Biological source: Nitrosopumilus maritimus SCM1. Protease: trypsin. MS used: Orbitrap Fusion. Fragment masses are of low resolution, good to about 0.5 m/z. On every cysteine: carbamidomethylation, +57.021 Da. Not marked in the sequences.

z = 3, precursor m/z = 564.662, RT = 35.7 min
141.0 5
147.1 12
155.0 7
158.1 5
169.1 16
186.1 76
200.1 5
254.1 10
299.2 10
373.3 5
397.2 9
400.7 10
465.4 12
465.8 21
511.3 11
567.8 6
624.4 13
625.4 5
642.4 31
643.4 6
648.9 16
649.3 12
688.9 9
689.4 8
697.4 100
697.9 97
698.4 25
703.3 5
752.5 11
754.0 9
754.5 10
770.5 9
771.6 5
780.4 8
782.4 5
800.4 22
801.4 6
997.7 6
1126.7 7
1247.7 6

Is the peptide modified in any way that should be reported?
None to report.

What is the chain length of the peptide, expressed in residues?
Peptide length = 16 residues.

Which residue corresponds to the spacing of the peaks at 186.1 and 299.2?
The match is leucine or isoleucine (L/I): gap 113.1, residue mass 113.1.

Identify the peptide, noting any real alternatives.
ANLPGIENLKPGDLIK
Probability: 99%

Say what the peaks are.
y1 (147.1), y3 (373.3), y6 (642.4), y7 (770.5), y9 (997.7), y10 (1126.7), y12²⁺ (648.9), y13²⁺ (697.4), y13³⁺ (465.4), y14²⁺ (754.0), b2 (186.1), b3 (299.2), y6-H2O (624.4), y7-H2O (752.5), b2-NH3 (169.1), a2 (158.1), y6 iso1 (643.4), y7 iso1 (771.6)

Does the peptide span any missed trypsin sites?
None.

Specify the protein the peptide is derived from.
Nucleic acid binding OB-fold tRNA/helicase-type (Nmar_0089, A9A128), residues 123 to 138.

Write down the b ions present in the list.
b2 and b3.

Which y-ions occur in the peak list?
y1, y3, y6, y7, y9, y10, y12, y13 and y14.